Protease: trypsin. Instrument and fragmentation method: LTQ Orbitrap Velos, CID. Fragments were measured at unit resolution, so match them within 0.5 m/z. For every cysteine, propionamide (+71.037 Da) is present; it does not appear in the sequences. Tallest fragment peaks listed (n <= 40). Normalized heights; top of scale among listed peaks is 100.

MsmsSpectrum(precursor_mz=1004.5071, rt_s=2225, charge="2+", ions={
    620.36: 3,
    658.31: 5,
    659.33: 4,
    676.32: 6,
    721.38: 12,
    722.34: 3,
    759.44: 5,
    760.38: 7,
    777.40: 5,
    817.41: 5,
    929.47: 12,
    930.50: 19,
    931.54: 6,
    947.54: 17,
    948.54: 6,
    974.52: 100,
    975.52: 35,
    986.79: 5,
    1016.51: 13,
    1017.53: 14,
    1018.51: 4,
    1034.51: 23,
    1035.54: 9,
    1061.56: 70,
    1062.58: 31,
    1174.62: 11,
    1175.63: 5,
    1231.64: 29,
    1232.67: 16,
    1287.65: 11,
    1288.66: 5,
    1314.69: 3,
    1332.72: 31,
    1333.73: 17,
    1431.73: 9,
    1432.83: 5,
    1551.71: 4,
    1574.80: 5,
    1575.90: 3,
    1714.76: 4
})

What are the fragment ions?
620.36 -> y4, 721.38 -> y5 +T, 974.52 -> y8 +PGV, 1061.56 -> y9 +S, 1174.62 -> y10 +L, 1231.64 -> y11 +G, 1332.72 -> y12 +T, 1431.73 -> y13 +V, 1574.80 -> y14 +E[+14.0157], 676.32 -> b6, 777.40 -> b7 +T, 947.54 -> b9 +GL, 1034.51 -> b10 +S, 1287.65 -> b13 +PGV, 1551.71 -> b15 +TY, 1714.76 -> b16 +Y, 1314.69 -> y12-H2O, 658.31 -> b6-H2O, 759.44 -> b7-H2O, 760.38 -> b7-NH3, 817.41 -> b8-NH3, 929.47 -> b9-H2O, 930.50 -> b9-NH3, 1016.51 -> b10-H2O, 1017.53 -> b10-NH3, 722.34 -> y5 iso1, 931.54 -> b9-NH3 iso1, 948.54 -> b9 iso1, 975.52 -> y8 iso1, 1018.51 -> b10-NH3 iso1, 1035.54 -> b10 iso1, 1062.58 -> y9 iso1, 1175.63 -> y10 iso1, 1232.67 -> y11 iso1, 1288.66 -> b13 iso1, 1333.73 -> y12 iso1, 1432.83 -> y13 iso1, 1575.90 -> y14 iso1

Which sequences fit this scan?
NTFAE[+14.0157]VTGLSPGVTYYFK (confidence 90%)

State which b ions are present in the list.
b6, b7, b9, b10, b13, b15 and b16.

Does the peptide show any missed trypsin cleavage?
None present.

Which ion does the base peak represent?
m/z 974.52 is assigned as y8, that is, the last 8 residues (PGVTYYFK), charge 1+.